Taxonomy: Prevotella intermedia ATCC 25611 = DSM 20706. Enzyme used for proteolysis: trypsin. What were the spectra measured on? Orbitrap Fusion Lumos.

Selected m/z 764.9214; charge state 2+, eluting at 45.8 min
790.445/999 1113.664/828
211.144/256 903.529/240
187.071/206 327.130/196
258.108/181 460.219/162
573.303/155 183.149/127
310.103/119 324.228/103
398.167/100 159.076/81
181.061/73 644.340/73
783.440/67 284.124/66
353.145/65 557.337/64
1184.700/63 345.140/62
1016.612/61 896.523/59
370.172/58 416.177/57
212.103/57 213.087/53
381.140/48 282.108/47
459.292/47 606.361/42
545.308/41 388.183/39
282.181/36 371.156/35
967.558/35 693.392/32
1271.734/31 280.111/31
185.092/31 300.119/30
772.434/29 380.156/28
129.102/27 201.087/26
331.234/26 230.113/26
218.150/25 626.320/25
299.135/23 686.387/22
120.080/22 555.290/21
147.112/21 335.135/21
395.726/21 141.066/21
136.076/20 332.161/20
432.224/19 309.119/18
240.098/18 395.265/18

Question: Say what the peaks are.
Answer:
m/z 147.112: y1
m/z 218.150: y2
m/z 331.234: y3
m/z 459.292: y4
m/z 606.361: y5
m/z 693.392: y6
m/z 790.445: y7
m/z 395.726: y7++
m/z 903.529: y8
m/z 1016.612: y9
m/z 1113.664: y10
m/z 557.337: y10++
m/z 1184.700: y11
m/z 1271.734: y12
m/z 187.071: b2
m/z 258.108: b3
m/z 345.140: b4
m/z 416.177: b5
m/z 626.320: b7
m/z 129.102: y1-H2O
m/z 772.434: y7-H2O
m/z 240.098: b3-H2O
m/z 327.130: b4-H2O
m/z 398.167: b5-H2O
m/z 159.076: a2
m/z 230.113: a3
m/z 388.183: a5
m/z 183.149: int. PI-CO
m/z 185.092: int. PS
m/z 201.087: int. EA
m/z 211.144: int. PI
m/z 282.181: int. API
m/z 324.228: int. PII
m/z 332.161: int. PSF
m/z 395.265: int. APII
m/z 460.219: int. PSFQ
m/z 573.303: int. PSFQI
m/z 644.340: int. PSFQIA
m/z 120.080: imm F

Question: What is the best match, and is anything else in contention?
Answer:
1. GEASAPIIPSFQIAK (confidence 99%)